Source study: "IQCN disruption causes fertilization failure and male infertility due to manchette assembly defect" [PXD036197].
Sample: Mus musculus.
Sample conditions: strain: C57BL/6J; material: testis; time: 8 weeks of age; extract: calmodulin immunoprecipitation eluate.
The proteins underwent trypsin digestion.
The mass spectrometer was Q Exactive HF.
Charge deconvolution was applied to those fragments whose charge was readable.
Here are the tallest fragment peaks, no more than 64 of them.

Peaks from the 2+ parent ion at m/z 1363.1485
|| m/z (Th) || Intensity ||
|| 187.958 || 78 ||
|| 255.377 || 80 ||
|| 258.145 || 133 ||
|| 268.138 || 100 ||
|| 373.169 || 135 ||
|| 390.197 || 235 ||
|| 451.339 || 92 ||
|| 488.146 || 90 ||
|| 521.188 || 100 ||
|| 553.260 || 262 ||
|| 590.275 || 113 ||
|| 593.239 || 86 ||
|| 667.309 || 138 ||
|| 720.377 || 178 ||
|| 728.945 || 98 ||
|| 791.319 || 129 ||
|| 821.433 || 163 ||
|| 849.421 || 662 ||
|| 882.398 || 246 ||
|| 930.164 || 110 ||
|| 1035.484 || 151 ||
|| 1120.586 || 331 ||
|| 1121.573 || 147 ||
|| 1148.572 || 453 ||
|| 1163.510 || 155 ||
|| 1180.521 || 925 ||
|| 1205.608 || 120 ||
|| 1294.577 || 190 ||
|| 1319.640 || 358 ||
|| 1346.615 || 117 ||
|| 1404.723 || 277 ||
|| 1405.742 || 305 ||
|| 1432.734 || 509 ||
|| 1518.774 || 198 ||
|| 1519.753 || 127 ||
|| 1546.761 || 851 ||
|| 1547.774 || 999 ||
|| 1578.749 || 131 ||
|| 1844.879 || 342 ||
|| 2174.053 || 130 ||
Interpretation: (-17.03)-QRPGQGLEWIGEINPSNGGTNFNEK
Conf.: 0.90
Mods: cyclisation to pyroglutamate on the N-terminus
Elemental formula: C118H177N35O40
Error: -2.5 ppm
Cleavages seen: 7 of 24
Precursor neutral mass: 2724.282 Da
Residues the ladder does not order: Q1-R2, P3-L7, E12-F22, N23-K25
Peak labels:
- 258.145: y2-H2O
- 268.138: b2
- 373.169: y3-NH3
- 390.197: y3
- 590.275: b6-NH3
- 720.377: b7
- 849.421: b8
- 1035.484: b9
- 1120.586: a10
- 1148.572: b10
- 1205.608: b11